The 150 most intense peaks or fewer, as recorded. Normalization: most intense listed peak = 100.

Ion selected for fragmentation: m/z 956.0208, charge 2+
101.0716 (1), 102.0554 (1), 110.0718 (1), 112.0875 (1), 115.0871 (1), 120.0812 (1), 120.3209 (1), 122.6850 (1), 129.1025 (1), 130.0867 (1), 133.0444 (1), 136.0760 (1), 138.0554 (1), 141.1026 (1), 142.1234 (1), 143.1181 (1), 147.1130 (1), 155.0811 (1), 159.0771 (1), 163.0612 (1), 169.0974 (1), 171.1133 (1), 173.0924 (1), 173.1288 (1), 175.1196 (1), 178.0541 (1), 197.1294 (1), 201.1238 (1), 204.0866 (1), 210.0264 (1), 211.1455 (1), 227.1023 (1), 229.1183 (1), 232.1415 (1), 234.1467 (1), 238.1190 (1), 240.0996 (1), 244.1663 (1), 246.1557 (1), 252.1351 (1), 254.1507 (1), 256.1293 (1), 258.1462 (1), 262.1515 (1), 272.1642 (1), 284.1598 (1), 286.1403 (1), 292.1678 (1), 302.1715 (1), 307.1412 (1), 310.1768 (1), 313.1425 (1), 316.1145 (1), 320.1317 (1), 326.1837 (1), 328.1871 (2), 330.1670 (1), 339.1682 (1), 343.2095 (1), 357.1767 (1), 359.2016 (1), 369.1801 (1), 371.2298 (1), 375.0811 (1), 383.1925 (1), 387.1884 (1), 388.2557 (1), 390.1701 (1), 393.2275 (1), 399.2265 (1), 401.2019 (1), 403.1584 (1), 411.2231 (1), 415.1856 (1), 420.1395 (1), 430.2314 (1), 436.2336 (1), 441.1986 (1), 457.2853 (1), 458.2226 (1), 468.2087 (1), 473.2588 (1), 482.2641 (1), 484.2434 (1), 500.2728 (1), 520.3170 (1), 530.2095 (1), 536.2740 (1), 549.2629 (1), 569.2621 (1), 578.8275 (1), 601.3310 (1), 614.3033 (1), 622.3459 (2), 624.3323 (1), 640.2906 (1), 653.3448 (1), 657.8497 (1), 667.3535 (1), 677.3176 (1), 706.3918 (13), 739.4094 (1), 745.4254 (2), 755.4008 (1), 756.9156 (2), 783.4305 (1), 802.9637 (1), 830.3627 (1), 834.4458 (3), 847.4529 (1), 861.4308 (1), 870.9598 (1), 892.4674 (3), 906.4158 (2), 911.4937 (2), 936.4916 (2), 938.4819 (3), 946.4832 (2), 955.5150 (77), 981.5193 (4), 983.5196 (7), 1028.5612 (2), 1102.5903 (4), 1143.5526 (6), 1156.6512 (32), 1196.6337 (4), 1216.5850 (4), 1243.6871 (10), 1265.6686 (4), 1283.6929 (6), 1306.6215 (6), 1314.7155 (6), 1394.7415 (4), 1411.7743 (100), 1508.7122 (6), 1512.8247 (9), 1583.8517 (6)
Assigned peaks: imm(R-NH3) (112.0875), y1-H2O (129.1025), y1-NH3 (130.0867), imm(Y) (136.0760), internal PA-CO (141.1026), internal VA-CO (143.1181), y1 (147.1130), internal PG (155.0811), internal AS (159.0771), internal PA (169.0974), internal VA (171.1133), internal AT (173.0924), a2 (201.1238), internal PL (211.1455), b2 (229.1183), internal PAS-H2O (238.1190), internal PAS (256.1293), internal DVA (286.1403), y2-H2O (292.1678), y2 (310.1768), b3 (328.1871), internal TPAS (357.1767), a4 (371.2298), internal DVAT (387.1884), b4 (399.2265), b5-H2O (482.2641), b5 (500.2728), y4 (520.3170), y11^2 (578.8275), y12^2 (622.3459), y14^2 (706.3918), y7 (745.4254), b8 (755.4008), y15^2 (756.9156), y16-H2O^2 (783.4305), b9-H2O (834.4458), y11 (1156.6512), y12 (1243.6871), y13 (1314.7155), y14-NH3 (1394.7415), y14 (1411.7743), y15 (1512.8247), y16 (1583.8517)
ID: LDVATPASPASRPGAPLYK
Match confidence: probable
Mods: none; Chemical formula: C86H139N23O26; Theoretical neutral mass: 1910.0262 Da; Error: +0.5 ppm; Share of listed intensity explained: 55%; Bonds covered: 11 of 18; Protein's organism: Toxoplasma gondii; Neutral mass: 1910.027 Da; Order not shown by the fragments: L1-D2, P9-R12, P13-A15, P16-L17

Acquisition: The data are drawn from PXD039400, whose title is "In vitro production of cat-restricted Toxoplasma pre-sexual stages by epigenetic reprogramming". Species in the dataset: Homo sapiens and Toxoplasma gondii RH. Proteolysis was carried out with trypsin. The peptides were measured on Q Exactive HF.